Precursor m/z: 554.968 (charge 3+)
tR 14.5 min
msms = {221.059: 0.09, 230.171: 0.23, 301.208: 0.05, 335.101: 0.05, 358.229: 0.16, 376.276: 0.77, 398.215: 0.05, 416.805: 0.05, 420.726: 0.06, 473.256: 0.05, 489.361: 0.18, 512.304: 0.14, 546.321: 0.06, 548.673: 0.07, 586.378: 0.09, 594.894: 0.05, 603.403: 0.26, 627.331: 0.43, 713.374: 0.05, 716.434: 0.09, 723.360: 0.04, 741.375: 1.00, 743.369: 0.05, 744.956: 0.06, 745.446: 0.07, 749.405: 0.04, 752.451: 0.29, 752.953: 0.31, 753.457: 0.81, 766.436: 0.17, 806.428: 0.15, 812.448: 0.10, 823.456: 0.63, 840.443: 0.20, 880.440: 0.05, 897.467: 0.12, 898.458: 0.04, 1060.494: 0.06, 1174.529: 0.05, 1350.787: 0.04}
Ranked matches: {"[TMT6plex]-AGPGDNVGM[Dioxidation]NIK[TMT6plex]": "90%"}
PTMs: a TMT 6/10/11-plex tag on the N-terminus, dioxidation on M9 and a TMT 6/10/11-plex tag on K12; Matched intensity: 70%; Cleavages seen: 10 of 11; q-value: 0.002; Observed mass: 1661.882 Da; Residues whose order the peaks leave open: P3-G4
Fragment annotation: 741.375 b6, 376.276 y1, 823.456 y5, 627.331 b5, 603.403 y3, 230.171 whole tag, 840.443 b7, 489.361 y2, 766.436 y4, 358.229 b2, 806.428 y5-NH3, 512.304 b4, 897.467 b8, 812.448 a7, 221.059 GM[Dioxidation] internal, 586.378 y3-NH3, 1060.494 b9, 301.208 b1, 1174.529 b10, 880.440 b8-NH3, 335.101 GM[Dioxidation]N internal, 723.360 b6-H2O, 749.405 y4-NH3

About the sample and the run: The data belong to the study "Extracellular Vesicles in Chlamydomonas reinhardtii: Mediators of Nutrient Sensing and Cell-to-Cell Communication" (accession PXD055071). Species of origin: Chlamydomonas reinhardtii. Sample conditions: material: extracellular vesicles from culture medium. The protein sample was treated with trypsin for digestion. Spectra were acquired by HCD fragmentation; the instrument was Orbitrap Fusion.